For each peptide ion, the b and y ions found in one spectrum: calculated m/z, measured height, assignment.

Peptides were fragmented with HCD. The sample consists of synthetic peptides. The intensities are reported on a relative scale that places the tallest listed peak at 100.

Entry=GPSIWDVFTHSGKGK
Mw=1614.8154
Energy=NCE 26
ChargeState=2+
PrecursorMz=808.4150
 Peak m/z    I(rel)     label
  147.113       5.9        y1
  155.081      11.8        b2
  204.134      19.1        y2
  242.114      26.5        b3
  355.198      20.6        b4
  389.251       7.4        y4
  476.283      17.7        y5
  541.277      13.2        b5
  613.342      19.1        y6
  631.320      33.8     y11++
  656.304      16.2        b6
  687.862      30.9     y12++
  706.852      13.2     b13++
  714.389      23.5        y7
  731.378      16.2     y13++
  735.362      13.2     b14++
  755.372      17.7        b7
  779.904      23.5     y14++
  861.458      45.6        y8
  960.526      35.3        y9
 1003.488       4.4        b9
 1075.553      60.3       y10
 1140.547      11.8       b10
 1227.579       7.4       b11
 1261.632     100.0       y11
 1412.696      13.2       b13
 1461.749      10.3       y13
//

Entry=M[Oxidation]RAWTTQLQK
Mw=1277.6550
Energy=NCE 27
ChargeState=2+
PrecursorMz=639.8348
 Peak m/z    I(rel)     label
  147.113      77.9        y1
  275.171      72.1        y2
  304.144      10.3        b2
  375.181       8.8        b3
  382.181       5.9      b6++
  388.255      50.0        y3
  446.211      36.8      b7++
  502.753      41.2      b8++
  516.314      10.3        y4
  561.260      22.1        b4
  566.317       2.9      y9++
  566.782      11.8      b9++
  617.362      17.7        y5
  662.308      29.4        b5
  718.409      11.8        y6
  763.356      26.5        b6
  891.414      92.6        b7
  904.489       7.4        y7
  975.526      13.2        y8
 1004.498     100.0        b8
 1132.557      60.3        b9
//

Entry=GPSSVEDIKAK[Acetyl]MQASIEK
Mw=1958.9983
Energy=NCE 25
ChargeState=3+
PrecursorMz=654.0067
 Peak m/z    I(rel)     label
  147.113      10.0        y1
  155.081      26.0        b2
  242.114      18.0        b3
  276.155       3.0        y2
  329.146       5.0        b4
  428.214      11.0        b5
  547.309       3.0        y5
  588.326      14.0     y10++
  644.868      36.0     y11++
  675.367       4.0        y6
  702.382      23.0     y12++
  766.903     100.0     y13++
  806.408      10.0        y7
  816.437      45.0     y14++
  859.953      58.0     y15++
  903.469     100.0     y16++
 1047.550       5.0        y9
//

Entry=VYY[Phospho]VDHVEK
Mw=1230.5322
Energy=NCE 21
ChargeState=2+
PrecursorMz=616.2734
 Peak m/z    I(rel)     label
  147.113       9.0        y1
  263.139      26.0        b2
  276.155       9.0        y2
  375.224       2.0        y3
  485.208      21.0      y7++
  506.169      23.0        b3
  512.283      12.0        y4
  543.221       6.0      b8++
  566.739      84.0      y8++
  605.237       6.0        b4
  627.310      12.0        y5
  720.264       6.0        b5
  726.378      20.0        y6
  857.323       6.0        b6
  956.391       8.0        b7
  969.408     100.0        y7
 1085.434      16.0        b8
 1132.471      15.0        y8
//

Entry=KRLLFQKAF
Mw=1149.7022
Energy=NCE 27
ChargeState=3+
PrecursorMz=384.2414
 Peak m/z    I(rel)     label
  166.086     100.0        y1
  199.647       4.1      b3++
  237.123      18.9        y2
  247.142       2.7      y4++
  256.189       8.1      b4++
  285.203       5.4        b2
  320.676      21.6      y5++
  329.724      14.9      b5++
  365.218      47.3        y3
  393.753       5.4      b6++
  398.287       8.1        b3
  457.800      28.4      b7++
  493.277      29.7        y4
  493.319      29.7      b8++
  511.371      18.9        b4
  511.811      18.9      y8++
  640.345      35.1        y5
  658.440      13.5        b5
  753.429       2.7        y6
  786.498      31.1        b6
//